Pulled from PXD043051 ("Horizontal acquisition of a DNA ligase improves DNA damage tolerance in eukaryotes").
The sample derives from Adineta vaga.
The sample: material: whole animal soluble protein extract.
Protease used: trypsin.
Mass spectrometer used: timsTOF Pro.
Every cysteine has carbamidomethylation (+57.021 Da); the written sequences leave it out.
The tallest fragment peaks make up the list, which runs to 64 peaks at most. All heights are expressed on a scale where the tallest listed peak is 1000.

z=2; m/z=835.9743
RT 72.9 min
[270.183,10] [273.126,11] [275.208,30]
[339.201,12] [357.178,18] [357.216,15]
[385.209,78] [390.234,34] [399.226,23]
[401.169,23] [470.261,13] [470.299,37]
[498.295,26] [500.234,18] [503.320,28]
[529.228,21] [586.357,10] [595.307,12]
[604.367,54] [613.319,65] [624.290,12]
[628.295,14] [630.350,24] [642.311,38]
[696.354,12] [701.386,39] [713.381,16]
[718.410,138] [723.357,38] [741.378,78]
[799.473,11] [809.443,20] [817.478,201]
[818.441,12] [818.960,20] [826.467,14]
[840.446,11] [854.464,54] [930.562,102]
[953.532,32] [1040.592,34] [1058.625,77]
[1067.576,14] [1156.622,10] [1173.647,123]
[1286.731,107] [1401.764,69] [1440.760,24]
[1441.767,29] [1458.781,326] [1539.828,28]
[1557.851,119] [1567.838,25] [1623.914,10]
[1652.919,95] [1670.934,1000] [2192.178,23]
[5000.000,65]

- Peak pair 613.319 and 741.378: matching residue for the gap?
  The match is glutamine (Q): gap 128.059, residue mass 128.059.

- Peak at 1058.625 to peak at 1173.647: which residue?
  Spacing 115.022 -> aspartate (D), residue mass 115.027.

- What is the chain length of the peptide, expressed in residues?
  The peptide has 15 residues.

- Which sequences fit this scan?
  LVGDLDQIVNTLDKK, near certain, 99%

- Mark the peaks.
  y2 275.21, y3 390.23, y4 503.32, y5 604.37, y6 718.41, y7 817.48, y8 930.56, y9 1058.63, y10 1173.65, y11 1286.73, y12 1401.76, y12²⁺ 701.39, y13 1458.78, y14 1557.85, b3 270.18, b4 385.21, b5 498.30, b6 613.32, b7 741.38, b8 854.46, b9 953.53, b10 1067.58, y5-H2O 586.36, y7-H2O 799.47, y10-NH3 1156.62, y13-H2O 1440.76, y13-NH3 1441.77, y14-H2O 1539.83, b6-H2O 595.31, a4 357.22, a5 470.30, a7 713.38, a8 826.47, p 1670.93, internal-LDQ 357.18, internal-GDLD 401.17, internal-LDQI 470.26

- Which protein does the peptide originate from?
  Mitochondrial proton/calcium exchanger protein (XAT740_LOCUS7298, A0A813YNX0, Adineta ricciae), residues 852 to 866; number of other genes with the same peptide: 2.

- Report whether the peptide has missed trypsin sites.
  1 in total, after K14.

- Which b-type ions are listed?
  b3, b4, b5, b6, b7, b8, b9 and b10.

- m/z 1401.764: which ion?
  m/z 1401.764 represents y12, namely the last 12 residues (DLDQIVNTLDKK), charge 1+.